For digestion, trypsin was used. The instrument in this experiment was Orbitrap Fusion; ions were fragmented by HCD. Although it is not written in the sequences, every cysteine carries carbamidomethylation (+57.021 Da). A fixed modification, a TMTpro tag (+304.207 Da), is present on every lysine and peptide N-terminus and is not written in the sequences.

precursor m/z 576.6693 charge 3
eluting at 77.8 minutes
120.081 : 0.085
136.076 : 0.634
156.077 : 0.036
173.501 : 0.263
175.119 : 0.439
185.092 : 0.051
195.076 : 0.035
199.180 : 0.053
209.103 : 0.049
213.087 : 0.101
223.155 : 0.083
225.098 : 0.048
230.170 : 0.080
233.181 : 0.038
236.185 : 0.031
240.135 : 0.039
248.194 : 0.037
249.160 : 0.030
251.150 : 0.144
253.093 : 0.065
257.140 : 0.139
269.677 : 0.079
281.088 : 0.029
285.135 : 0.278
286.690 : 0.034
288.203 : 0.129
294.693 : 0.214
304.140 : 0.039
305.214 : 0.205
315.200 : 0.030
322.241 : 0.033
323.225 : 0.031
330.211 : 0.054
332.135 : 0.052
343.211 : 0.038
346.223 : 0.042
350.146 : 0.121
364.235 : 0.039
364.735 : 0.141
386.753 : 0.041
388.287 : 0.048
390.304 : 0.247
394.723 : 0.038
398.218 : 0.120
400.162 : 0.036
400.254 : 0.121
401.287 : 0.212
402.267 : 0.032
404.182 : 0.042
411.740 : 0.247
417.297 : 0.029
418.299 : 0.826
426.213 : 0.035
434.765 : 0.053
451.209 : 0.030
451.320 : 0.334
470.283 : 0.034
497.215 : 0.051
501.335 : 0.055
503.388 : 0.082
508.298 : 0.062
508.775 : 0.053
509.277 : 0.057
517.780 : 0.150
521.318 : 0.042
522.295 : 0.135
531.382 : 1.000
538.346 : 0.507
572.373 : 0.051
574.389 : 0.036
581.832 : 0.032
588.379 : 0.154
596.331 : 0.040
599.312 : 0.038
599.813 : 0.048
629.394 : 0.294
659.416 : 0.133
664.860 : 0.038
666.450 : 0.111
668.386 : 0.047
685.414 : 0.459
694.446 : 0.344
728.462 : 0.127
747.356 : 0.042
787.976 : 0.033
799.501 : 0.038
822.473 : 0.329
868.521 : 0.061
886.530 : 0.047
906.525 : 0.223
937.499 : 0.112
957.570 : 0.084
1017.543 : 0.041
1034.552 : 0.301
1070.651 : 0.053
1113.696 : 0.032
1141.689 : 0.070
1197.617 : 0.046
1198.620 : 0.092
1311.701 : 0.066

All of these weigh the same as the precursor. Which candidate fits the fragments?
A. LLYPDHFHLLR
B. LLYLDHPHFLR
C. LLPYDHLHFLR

A; LLYPDHFHLLR.

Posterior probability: 99%
Matched peaks: 120.08 (F immonium) | 136.08 (Y immonium) | 175.12 (y1) | 185.09 (int(PD-CO)) | 213.09 (int(PD)) | 223.16 (int(HL-CO)) | 225.10 (int(DH-CO)) | 251.15 (int(HL)) | 253.09 (int(DH)) | 257.14 (int(HF-CO)) | 269.68 (y4^2) | 285.14 (int(HF)) | 288.20 (y2) | 305.21 (cleaved tag) | 343.21 (y5^2) | 350.15 (int(PDH)) | 364.24 (int(HLL)) | 390.30 (a1) | 398.22 (int(FHL)) | 400.16 (int(DHF)) | 401.29 (y3) | 411.74 (y6^2) | 418.30 (b1) | 497.22 (int(PDHF)) | 503.39 (a2) | 508.78 (y8-H2O^2) | 509.28 (y8-H2O^2+i) | 517.78 (y8^2) | 521.32 (y4-NH3) | 522.30 (b6^2) | 531.38 (b2) | 538.35 (y4) | 599.31 (y9^2) | 599.81 (y9^2+i) | 666.45 (a3) | 668.39 (y5-NH3) | 685.41 (y5) | 694.45 (b3) | 747.36 (int(PDHFHL)) | 822.47 (y6) | 906.53 (b5) | 937.50 (y7) | 1034.55 (y8) | 1197.62 (y9)